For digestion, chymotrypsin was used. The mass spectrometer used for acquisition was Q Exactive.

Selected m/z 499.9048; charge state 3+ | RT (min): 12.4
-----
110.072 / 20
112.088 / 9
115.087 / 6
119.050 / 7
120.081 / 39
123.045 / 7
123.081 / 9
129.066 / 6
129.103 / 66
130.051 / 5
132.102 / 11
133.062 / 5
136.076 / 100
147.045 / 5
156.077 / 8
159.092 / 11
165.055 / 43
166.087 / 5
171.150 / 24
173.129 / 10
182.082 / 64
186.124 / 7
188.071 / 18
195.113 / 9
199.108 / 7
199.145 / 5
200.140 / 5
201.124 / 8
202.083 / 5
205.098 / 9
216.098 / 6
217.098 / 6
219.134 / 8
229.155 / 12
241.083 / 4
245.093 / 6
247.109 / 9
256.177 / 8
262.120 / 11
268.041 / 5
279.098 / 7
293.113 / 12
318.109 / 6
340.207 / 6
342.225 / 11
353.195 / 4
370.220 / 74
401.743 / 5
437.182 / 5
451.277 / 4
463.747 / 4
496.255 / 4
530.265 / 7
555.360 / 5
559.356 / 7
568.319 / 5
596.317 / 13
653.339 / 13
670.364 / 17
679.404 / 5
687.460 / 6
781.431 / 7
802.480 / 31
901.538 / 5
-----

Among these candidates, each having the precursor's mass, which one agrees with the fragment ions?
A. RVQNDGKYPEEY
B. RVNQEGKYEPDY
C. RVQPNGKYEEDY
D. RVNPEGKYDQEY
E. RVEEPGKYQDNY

RVNPEGKYDQEY, candidate D. A count of matched b and y ions gives 2 for A, 3 for B, 2 for C, 7 for D and 2 for E.

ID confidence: 99%
Assignments: 182.082: y1+; 256.177: b2+; 370.220: b3+; 596.317: b5+; 653.339: b6+; 781.431: b7+; 530.265: b9++; 293.113: y2-H2O+; 353.195: b3-NH3+; 463.747: b8-H2O++; 342.225: a3+; 568.319: a5+; 112.088: imm(R-NH3); 136.076: imm(Y)